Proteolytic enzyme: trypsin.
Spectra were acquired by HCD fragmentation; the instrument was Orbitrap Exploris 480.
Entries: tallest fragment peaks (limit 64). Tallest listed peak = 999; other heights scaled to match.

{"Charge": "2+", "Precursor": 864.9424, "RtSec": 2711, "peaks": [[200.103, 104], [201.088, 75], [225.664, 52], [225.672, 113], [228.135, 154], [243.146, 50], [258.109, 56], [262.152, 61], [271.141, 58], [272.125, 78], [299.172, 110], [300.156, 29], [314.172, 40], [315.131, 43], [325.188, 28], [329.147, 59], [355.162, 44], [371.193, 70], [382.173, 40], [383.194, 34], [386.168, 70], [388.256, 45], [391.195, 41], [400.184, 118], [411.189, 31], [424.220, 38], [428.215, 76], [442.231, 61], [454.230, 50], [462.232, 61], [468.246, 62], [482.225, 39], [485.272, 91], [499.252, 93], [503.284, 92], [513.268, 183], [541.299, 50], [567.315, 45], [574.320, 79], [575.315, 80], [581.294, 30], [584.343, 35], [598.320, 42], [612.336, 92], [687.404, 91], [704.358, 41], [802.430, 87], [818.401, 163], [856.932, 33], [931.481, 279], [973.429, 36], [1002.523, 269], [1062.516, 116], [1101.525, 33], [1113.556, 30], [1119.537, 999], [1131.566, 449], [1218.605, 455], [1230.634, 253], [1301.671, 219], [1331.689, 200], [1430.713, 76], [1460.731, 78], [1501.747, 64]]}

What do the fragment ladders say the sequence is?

The precursor at m/z 864.9424 with charge 2+ has a neutral mass of 1727.870 Da.

y series, C-terminal end first, starting from the mass of water plus a proton (19.018):
y2 262.152: +243.134 = a gap that fits D + K, or R + S (order open)
y3 391.195: +129.043 = E
y4 462.232: +71.037 = A
y5 575.315: +113.083 = L/I
y6 704.358: +129.043 = E
y7 818.401: +114.043 = N
y8 931.481: +113.080 = L/I
y9 1002.523: +71.042 = A
y10 1131.566: +129.043 = E
y11 1230.634: +99.068 = V
y12 1301.671: +71.037 = A
y13 1430.713: +129.042 = E
y14 1501.747: +71.034 = A
Delta (MH+ - last y): 227.13 = a gap that fits A + R, or L/I + N, or Q + V (order open)

Reading the b ions from the N-terminus, with a proton (1.007) as the start:
b2 228.135: +227.128 = a gap that fits A + R, or L/I + N, or Q + V (order open)
b3 299.172: +71.037 = A
b4 428.215: +129.043 = E
b5 499.252: +71.037 = A
b6 598.320: +99.068 = V

Sequence with mass gaps: [227.128 Da]AEAVEALNELAE[243.134 Da]. L = Leu or Ile.

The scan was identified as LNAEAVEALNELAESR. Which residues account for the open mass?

227.128: LN, 227.127 by calculation
243.134: SR, 243.133 by calculation
The peptide's calculated mass is 1727.869 Da.

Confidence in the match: 99%
Peak annotations: 228.135 -> b2, 262.152 -> y2, 272.125 -> int. AEA, 299.172 -> b3, 300.156 -> int. EAV, 314.172 -> int. EAL, 315.131 -> int. NAE, 371.193 -> int. AEAV, 386.168 -> int. NAEA, 391.195 -> y3, 411.189 -> b4-NH3, 428.215 -> b4, 462.232 -> y4, 482.225 -> b5-NH3, 499.252 -> b5, 575.315 -> y5, 581.294 -> b6-NH3, 598.320 -> b6, 704.358 -> y6, 818.401 -> y7, 931.481 -> y8, 1002.523 -> y9, 1113.556 -> y10-H2O, 1131.566 -> y10, 1230.634 -> y11, 1301.671 -> y12, 1430.713 -> y13, 1501.747 -> y14
Probably mixed in: AAGAELVGMEDLADQIK (2+, m/z 865.94): 200.103 -> b3, 271.141 -> b4, 388.256 -> y3, 400.184 -> b5, 503.284 -> y4, 513.268 -> b6, 574.320 -> y5, 612.336 -> b7, 687.404 -> y6, 802.430 -> y7, 1062.516 -> y9, 1119.537 -> y10, 1218.605 -> y11, 1331.689 -> y12, 1460.731 -> y13